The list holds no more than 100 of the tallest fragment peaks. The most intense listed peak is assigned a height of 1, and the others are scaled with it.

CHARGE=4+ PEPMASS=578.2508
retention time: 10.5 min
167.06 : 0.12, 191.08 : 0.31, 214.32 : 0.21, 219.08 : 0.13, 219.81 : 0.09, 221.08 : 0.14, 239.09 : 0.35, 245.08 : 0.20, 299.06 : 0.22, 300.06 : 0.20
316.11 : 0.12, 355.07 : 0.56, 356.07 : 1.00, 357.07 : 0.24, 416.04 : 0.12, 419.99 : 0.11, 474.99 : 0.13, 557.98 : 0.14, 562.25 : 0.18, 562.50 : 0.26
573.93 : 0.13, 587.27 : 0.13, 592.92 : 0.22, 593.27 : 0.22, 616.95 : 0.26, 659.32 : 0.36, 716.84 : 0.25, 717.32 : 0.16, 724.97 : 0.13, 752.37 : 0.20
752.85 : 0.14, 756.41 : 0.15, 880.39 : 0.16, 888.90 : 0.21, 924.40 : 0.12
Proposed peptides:
1) M(ox)ADEAGSEADHEGTHSTKRGHA (fairly confident)
Modifications: oxidation on M1; Molecular formula: C90H140N32O38S; Precursor error: +0.6 ppm; Matched intensity: 25%; Bonds covered: 7 of 21; Precursor neutral mass: 2308.974 Da; Order taken from the database: M1-A2, D3-A5, S7-E8, H11-H15, S16-A22
Ions assigned: y7 (756.41); y12^2+ (659.32); y13^2+ +D (716.84); y14^2+ +A (752.37); y16^3+ +SE (573.93); y17^2+ +G (888.90); b2 +M(ox)A (219.08); y17-17^2+ (880.39); a2 (191.08)

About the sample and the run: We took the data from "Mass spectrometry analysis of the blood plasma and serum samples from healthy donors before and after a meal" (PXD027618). Organism: Homo sapiens. Sample conditions: material: blood serum; clinical group: healthy; extract: endogenous peptides (below 10 kDa ultrafiltrate, C18 desalted). No protease step here; the peptides were measured undigested. Acquired on Q Exactive HF.